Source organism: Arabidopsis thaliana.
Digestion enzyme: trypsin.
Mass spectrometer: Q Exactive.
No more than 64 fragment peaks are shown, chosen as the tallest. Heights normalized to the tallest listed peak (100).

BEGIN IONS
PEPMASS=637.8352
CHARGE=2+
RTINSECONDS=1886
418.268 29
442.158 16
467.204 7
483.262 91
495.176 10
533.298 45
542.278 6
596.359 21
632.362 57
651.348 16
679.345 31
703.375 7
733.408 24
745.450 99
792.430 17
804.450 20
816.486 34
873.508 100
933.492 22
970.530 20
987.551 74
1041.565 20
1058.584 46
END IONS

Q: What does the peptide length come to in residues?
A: It has 13 residues.

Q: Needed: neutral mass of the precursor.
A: Neutral mass = 2 × (m/z − 1.00728) = 1273.656 Da.

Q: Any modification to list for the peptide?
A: Negative.

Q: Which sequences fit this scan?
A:
* TDANGALVDISAK (high)

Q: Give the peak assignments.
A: 418.27 is y4; 442.16 is b5-17; 533.30 is y5; 632.36 is y6; 745.45 is y7; 816.49 is y8; 873.51 is y9; 970.53 is y10-17; 987.55 is y10; 1041.57 is y11-17; 1058.58 is y11
Probably co-isolated: DLLEAHIPPGGR, charge 2, m/z 637.85; its peaks: 679.35 is b6; 792.43 is b7; 804.45 is y8; 933.49 is y9